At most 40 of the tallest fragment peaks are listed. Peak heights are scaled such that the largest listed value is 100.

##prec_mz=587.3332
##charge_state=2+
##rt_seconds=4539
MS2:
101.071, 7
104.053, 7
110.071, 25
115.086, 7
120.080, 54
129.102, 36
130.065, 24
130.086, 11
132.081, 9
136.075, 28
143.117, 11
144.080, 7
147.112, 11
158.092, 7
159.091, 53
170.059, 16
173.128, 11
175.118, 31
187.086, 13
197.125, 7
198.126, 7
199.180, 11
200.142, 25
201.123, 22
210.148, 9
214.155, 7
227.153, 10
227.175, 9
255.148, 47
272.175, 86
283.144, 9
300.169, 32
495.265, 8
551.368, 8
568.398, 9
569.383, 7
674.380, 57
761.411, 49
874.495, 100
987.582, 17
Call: WLLSPSTTLR (99%)
Chemical formula: C54H88N14O15
Calculated mass: 1172.6554 Da
Precursor error: -3.0 ppm
Bond coverage: 5 of 9
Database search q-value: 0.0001
Neutral mass: 1172.652 Da
Order not shown by the fragments: P5-L9
Fragment annotation: y1-NH3 (158.09), W immonium (159.09), internal-LS-CO (173.13), y1 (175.12), internal-LL-CO (199.18), internal-LS (201.12), internal-LL (227.18), a2 (272.18), b2 (300.17), y6 (674.38), y7 (761.41), y8 (874.50), y9 (987.58)

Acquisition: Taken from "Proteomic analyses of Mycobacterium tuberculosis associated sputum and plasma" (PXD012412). Species listed for the study: Mycobacterium tuberculosis and Homo sapiens. Sample conditions: extract: FASP tryptic digest. Protease for the digest: trypsin. Spectra from Q Exactive, fragmentation method HCD.